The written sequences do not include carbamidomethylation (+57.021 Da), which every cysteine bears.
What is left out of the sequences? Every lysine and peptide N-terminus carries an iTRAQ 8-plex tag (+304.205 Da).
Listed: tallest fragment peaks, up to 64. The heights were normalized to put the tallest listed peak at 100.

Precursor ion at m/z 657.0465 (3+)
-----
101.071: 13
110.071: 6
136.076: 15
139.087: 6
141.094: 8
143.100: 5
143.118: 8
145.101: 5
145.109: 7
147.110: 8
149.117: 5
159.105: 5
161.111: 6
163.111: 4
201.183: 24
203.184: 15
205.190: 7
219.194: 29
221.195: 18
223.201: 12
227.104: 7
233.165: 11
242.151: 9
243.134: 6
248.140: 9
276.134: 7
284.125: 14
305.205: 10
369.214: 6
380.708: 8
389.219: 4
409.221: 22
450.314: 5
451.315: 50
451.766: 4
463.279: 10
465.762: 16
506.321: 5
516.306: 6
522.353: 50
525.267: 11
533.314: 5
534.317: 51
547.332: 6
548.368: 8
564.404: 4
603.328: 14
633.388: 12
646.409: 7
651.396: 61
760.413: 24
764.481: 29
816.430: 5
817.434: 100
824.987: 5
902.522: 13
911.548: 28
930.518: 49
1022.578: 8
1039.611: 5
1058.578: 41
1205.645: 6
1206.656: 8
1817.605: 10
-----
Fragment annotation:
  101.071 imm Q
  227.104 internal PE
  242.151 internal IQ
  243.134 internal LE
  248.140 internal QF-CO
  276.134 internal QF
  284.125 internal PEG
  389.219 internal IQF
  451.315 y1
  463.279 b2
  506.321 a3
  516.306 b3-H2O
  522.353 y2
  525.267 internal PEGIQ
  534.317 b3
  633.388 y3-H2O
  651.396 y3
  760.413 b5
  764.481 y4
  817.434 b6
  902.522 a7
  911.548 y5
  930.518 b7
  1022.578 y6-NH3
  1039.611 y6
  1058.578 b8
  1205.645 b9
  1206.656 b9 13C
First choice: GTAPEGIQFLEAK
Confidence: 99%
Alternative assignments: none
Calculated mass: 1968.1142 Da
Mass error: +1.8 ppm
Backbone bonds with an ion: 10 of 12
Neutral mass: 1968.118 Da
Residues the ladder does not order: G1-T2, P4-E5

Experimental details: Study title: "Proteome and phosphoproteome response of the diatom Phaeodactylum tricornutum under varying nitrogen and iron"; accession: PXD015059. Derived from Phaeodactylum tricornutum. The sample: material: cells; fraction: fraction 1. The mass spectrometer used for acquisition was LTQ Orbitrap Velos.